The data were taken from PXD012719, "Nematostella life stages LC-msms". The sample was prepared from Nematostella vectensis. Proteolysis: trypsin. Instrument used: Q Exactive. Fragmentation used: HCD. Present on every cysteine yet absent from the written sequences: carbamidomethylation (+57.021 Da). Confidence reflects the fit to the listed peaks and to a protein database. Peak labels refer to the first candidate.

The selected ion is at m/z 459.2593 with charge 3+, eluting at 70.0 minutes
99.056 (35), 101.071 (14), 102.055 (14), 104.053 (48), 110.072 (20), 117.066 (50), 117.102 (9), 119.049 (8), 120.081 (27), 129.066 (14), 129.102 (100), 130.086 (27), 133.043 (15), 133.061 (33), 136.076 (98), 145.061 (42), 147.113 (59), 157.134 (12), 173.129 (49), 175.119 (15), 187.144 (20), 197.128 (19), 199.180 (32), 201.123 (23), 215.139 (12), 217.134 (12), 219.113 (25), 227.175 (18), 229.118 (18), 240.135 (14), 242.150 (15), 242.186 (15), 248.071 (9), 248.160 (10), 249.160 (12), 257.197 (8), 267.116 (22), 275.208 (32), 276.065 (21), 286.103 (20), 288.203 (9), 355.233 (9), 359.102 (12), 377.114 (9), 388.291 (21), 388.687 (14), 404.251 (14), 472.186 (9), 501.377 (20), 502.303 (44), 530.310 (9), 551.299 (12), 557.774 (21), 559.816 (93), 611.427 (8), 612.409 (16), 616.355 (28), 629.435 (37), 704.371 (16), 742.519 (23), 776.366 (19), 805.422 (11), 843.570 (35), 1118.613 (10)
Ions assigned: 147.113 y1, 275.208 y2, 388.291 y3, 501.377 y4, 629.435 y5, 742.519 y6, 843.570 y7, 502.303 y8 2+, 1118.613 y9, 559.816 y9 2+, 616.355 y10 2+, 145.061 b2, 129.102 y1-H2O, 130.086 y1-NH3, 257.197 y2-H2O, 612.409 y5-NH3, 551.299 y9-NH3 2+, 240.135 b3-H2O, 117.066 a2, 355.233 int IQI, 359.102 int DCT-H2O, 377.114 int DCT, 101.071 Imm-Q, 133.043 Imm-C(cam)
Best hit: GSIDCTIQILKK
Reliability: near certain, 99%
PTMs: only the fixed ones
Molecular formula: C59H106N16O19S
Monoisotopic mass: 1374.7541 Da
Precursor mass error: +1.4 ppm
Intensity explained: 47%
Cleavages seen: 10 of 11
Observed mass: 1374.756 Da
Residues whose order the peaks leave open: G1-S2